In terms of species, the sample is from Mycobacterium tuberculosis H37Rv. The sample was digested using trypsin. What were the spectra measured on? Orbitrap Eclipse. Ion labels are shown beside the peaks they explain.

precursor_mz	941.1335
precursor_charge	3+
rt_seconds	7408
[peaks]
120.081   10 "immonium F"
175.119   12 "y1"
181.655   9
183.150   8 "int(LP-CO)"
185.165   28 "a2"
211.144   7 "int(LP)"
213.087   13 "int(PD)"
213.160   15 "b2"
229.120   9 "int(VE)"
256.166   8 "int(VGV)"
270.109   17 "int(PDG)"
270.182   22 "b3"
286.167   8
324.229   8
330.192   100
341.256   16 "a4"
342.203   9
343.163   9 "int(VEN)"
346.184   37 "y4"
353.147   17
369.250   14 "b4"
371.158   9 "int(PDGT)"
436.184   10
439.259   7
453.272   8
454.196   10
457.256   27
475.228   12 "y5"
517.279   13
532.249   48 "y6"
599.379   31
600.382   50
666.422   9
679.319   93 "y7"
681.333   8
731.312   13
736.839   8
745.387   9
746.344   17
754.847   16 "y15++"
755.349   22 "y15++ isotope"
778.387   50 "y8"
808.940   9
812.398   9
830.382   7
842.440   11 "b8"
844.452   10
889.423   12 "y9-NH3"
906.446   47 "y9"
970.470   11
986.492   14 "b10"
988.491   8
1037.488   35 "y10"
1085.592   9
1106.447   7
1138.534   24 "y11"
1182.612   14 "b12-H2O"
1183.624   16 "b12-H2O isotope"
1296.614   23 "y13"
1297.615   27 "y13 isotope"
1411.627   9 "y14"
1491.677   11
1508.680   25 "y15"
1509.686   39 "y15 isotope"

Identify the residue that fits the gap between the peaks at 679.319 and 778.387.
The spacing of 99.068 matches valine (V), whose residue mass is 99.068.

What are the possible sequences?
IVGVVENMSGLTLPDGTTMQVFGEGGGR
Match confidence: confident, 99%
Runners-up: -